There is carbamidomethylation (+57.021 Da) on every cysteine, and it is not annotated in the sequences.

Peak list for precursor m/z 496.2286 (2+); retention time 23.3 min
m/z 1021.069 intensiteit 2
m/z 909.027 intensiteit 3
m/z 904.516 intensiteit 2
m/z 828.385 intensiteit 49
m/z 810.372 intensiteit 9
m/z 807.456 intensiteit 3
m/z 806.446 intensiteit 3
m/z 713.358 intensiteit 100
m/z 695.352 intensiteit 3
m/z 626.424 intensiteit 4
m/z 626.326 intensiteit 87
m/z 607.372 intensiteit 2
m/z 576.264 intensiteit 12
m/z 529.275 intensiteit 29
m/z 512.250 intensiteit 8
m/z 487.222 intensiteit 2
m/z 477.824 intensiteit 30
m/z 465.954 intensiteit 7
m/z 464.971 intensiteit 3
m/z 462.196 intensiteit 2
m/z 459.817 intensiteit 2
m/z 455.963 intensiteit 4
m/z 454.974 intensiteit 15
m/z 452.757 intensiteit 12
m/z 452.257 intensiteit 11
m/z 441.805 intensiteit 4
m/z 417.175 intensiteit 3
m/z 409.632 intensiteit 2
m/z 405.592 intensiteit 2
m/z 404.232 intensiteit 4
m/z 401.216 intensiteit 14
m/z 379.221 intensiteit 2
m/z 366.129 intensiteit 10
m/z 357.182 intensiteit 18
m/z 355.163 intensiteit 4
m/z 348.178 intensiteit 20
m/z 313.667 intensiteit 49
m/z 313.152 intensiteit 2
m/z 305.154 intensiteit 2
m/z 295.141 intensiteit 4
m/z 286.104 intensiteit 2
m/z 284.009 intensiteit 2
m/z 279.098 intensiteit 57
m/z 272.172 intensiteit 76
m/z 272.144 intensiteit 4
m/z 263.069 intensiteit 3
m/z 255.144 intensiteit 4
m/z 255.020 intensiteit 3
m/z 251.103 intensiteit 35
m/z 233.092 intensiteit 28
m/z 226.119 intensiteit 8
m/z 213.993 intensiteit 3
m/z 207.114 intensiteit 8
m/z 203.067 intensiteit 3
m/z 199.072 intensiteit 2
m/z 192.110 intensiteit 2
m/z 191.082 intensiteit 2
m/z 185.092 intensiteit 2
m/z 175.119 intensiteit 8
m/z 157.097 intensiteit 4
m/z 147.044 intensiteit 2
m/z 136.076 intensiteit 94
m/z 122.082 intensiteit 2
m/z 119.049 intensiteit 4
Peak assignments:
- 136.076: immonium Y
- 157.097: internal-SP-CO
- 175.119: y1
- 185.092: internal-SP
- 203.067: internal-DS
- 226.119: internal-PQ
- 251.103: a2
- 255.144: y2-NH3
- 272.172: y2
- 279.098: b2
- 295.141: internal-SPQ-H2O
- 305.154: y5-NH3 2+
- 313.152: internal-SPQ
- 313.667: y5 2+
- 348.178: y6-H2O 2+
- 355.163: internal-PQE
- 357.182: y6 2+
- 366.129: b3
- 401.216: y3
- 487.222: precursor-H2O 2+
- 512.250: y4-NH3
- 529.275: y4
- 626.326: y5
- 695.352: y6-H2O
- 713.358: y6
- 810.372: y7-H2O
- 828.385: y7
Top hit: YDSPQEPR
ID confidence: 0.99
Not ruled out: n/a
Modifications: none
Molecular formula: C42H62N12O16
Mass error: +2.0 ppm
Matched intensity: 78%
Bond coverage: 7 of 7
Protein match: Docking protein 2 (DOK2, O60496)
Protein positions: 357-364
Protein's organism: Homo sapiens
Stretches of unproven order: none

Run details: Organism(s): Homo sapiens. The peptide ions were fragmented by HCD.